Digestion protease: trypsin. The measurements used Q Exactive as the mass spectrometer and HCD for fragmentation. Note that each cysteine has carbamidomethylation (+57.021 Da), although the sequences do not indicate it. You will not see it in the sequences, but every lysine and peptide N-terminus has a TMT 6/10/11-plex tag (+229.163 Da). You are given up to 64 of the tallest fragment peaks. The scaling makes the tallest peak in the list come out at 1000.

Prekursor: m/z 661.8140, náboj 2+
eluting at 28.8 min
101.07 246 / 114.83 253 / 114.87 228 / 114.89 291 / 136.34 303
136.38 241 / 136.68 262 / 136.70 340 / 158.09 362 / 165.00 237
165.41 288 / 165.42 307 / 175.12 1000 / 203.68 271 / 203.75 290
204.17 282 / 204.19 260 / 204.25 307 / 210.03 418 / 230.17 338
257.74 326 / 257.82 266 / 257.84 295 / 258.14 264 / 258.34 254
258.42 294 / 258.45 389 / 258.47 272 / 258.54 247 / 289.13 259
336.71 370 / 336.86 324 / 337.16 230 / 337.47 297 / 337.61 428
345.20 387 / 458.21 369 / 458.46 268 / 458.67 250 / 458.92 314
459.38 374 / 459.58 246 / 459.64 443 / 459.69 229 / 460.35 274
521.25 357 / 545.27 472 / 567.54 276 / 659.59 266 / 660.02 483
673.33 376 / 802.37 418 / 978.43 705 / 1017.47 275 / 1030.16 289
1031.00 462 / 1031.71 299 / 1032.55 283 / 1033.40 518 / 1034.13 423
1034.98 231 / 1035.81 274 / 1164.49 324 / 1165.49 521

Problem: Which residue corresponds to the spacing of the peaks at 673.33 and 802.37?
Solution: For a gap of 129.04, the match is glutamate (E), with residue mass 129.04.

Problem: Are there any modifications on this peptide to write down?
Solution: No, none to report.

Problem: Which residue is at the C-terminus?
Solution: That is arginine (R).

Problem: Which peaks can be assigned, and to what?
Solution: 175.12 is y1 +R, 521.25 is y4 +SQM, 978.43 is y8, 345.20 is b1 +D, 545.27 is b3 +AE, 673.33 is b4 +Q, 802.37 is b5 +E, 1017.47 is b7 +SQ, 158.09 is y1-NH3, 289.13 is y2-NH3, 101.07 is Imm-Q, 230.17 is whole tag

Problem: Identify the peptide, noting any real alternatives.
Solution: DAEQESQMR (99%)

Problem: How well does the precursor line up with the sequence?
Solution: From the calculated m/z, 661.8140, an error of -0.1 ppm follows.

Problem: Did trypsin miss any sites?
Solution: Missed cleavages: none.

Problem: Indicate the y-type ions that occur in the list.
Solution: y1, y4 and y8.

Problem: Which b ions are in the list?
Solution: b1, b3, b4, b5 and b7.